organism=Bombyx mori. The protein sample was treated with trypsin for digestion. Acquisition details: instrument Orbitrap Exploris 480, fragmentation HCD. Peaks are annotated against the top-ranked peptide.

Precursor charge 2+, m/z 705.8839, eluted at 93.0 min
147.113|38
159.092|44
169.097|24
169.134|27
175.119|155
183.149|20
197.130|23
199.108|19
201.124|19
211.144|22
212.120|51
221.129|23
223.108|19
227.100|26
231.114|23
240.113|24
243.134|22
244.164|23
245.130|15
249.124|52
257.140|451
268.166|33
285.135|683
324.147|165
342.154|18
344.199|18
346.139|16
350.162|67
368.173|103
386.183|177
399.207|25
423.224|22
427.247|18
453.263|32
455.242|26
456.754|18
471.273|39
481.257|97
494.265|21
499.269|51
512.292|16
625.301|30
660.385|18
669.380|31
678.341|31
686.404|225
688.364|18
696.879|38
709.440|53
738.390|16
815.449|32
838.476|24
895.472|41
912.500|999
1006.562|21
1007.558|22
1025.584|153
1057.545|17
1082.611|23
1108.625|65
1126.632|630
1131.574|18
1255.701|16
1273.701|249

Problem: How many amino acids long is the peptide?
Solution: Length: 12 residues.

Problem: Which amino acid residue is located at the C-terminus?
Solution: It is arginine (R).

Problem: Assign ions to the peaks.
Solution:
175.119,y1 +R
686.404,y6
815.449,y7 +E
912.500,y8 +P
456.754,y8++
1025.584,y9 +I
1126.632,y10 +T
1273.701,y11 +F
285.135,b2 +HF
386.183,b3 +T
499.269,b4 +I
669.380,y6-NH3
895.472,y8-NH3
1108.625,y10-H2O
1255.701,y11-H2O
368.173,b3-H2O
481.257,b4-H2O
257.140,a2
471.273,a4
696.879,prec-H2O++
169.134,int. PV-CO
183.149,int. IP-CO
197.130,int. PV
211.144,int. IP
221.129,int. FT-CO
231.114,int. FT-H2O
245.130,int. MI
249.124,int. FT
268.166,int. PVA
399.207,int. PVAM
423.224,int. PEPV
494.265,int. PEPVA
512.292,int. PVAMI
625.301,int. PEPVAM

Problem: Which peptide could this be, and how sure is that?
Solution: HFTIPEPVAMIR
Posterior probability: 99%
Not ruled out: -